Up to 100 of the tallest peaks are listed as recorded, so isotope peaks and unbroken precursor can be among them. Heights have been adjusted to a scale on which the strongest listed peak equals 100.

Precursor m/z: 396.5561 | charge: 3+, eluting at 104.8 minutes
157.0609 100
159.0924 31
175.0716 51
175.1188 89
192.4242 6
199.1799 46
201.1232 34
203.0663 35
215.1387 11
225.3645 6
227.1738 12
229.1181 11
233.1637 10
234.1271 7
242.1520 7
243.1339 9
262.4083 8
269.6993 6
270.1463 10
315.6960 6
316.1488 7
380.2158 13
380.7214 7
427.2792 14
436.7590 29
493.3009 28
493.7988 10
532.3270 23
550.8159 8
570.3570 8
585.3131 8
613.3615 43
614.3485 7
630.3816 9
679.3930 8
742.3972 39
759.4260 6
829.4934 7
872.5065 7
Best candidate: WEIELQTLR
Confidence: 0.40
Identified fragments:
immonium W: 159.09
y1: 175.12
y5 2+: 315.70
y6 2+: 380.22
y6 2+ iso1: 380.72
y7 2+: 436.76
y5-NH3: 613.36
y5: 630.38
y6-NH3: 742.40
y6: 759.43
y7: 872.51

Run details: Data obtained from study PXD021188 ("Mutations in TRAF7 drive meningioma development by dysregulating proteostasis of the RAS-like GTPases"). Derived from Homo sapiens. Sample conditions: material: primary meningeal cells; extract: tryptic digest, total proteome. The digest was prepared with trypsin. The instrument in this experiment was Q Exactive HF.